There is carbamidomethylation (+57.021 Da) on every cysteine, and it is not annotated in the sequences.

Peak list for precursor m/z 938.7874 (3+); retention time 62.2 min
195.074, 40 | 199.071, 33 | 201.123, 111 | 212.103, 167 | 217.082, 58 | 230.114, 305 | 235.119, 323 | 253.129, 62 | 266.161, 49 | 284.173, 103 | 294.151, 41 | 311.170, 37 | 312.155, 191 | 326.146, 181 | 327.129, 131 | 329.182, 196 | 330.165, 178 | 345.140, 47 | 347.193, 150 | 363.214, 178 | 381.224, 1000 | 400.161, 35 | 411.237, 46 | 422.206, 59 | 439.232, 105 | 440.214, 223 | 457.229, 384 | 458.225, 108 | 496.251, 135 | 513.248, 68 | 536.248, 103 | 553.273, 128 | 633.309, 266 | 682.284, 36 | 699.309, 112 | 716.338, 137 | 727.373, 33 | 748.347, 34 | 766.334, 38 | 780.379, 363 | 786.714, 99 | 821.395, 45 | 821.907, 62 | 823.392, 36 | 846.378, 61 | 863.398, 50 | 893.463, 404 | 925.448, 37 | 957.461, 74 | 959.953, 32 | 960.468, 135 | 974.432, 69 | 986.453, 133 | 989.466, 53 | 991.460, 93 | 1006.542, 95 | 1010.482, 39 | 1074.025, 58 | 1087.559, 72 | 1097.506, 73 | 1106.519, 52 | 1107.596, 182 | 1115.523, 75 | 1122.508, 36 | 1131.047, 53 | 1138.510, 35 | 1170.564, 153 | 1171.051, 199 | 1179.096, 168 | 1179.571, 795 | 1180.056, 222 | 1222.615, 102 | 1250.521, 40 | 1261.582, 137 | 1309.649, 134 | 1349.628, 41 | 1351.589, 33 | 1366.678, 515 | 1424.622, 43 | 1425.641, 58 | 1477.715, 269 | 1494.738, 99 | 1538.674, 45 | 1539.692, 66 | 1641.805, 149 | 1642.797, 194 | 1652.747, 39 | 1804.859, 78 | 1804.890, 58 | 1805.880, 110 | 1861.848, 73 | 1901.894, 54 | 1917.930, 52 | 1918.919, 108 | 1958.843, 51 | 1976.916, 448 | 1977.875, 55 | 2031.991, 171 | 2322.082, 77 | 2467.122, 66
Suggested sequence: LDTQPNNLNYFQGSDTILFHDPHK
P(correct): 99%
Mass error: -0.2 ppm
Share of listed intensity explained: 58%
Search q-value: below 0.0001
Protein match: Vacuolar protein sorting/targeting protein 10 (SMACR_04327, A0A8S9A505)
Organism: Sordaria macrospora
Order not fixed by the main ion series: L1-T3, P5-N7, H23-K24
Assigned peaks:
199.071  int DT-H2O
201.123  a2
212.103  int PN
217.082  int DT
230.114  int TQ
235.119  int PH
266.161  y2-H2O
284.173  y2
312.155  b3-H2O
326.146  int PNN
327.129  int DTQ-H2O
330.165  b3
345.140  int DTQ
363.214  y3-H2O
381.224  y3
400.161  int FHD
439.232  int PNNL
440.214  b4-H2O
458.225  b4
496.251  y4
513.248  int LFHD
553.273  int PNNLN
633.309  y5
716.338  int PNNLNY
766.334  b7-NH3
780.379  y6
821.395  y14^2
893.463  y7
959.953  y16^2
1006.542  y8
1010.482  b9
1107.596  y9
1170.564  y20-NH3^2
1222.615  y10
1309.649  y11
1349.628  y12-NH3
1366.678  y12
1477.715  y13-NH3
1494.738  y13
1641.805  y14
1642.797  y14 M+1
1804.859  y15
1901.894  y16-NH3
1918.919  y16
2031.991  y17

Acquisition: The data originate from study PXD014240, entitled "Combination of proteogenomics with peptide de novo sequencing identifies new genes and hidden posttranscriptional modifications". The origin of the sample is Sordaria macrospora. The sample: strain: R19027 (wild type); genotype: wild type; genome: PRJNA391581; material: mycelium; time: 7 days; medium: BMM liquid medium; method: trypsin digestion, pH 8. Digestion of the proteins employed trypsin.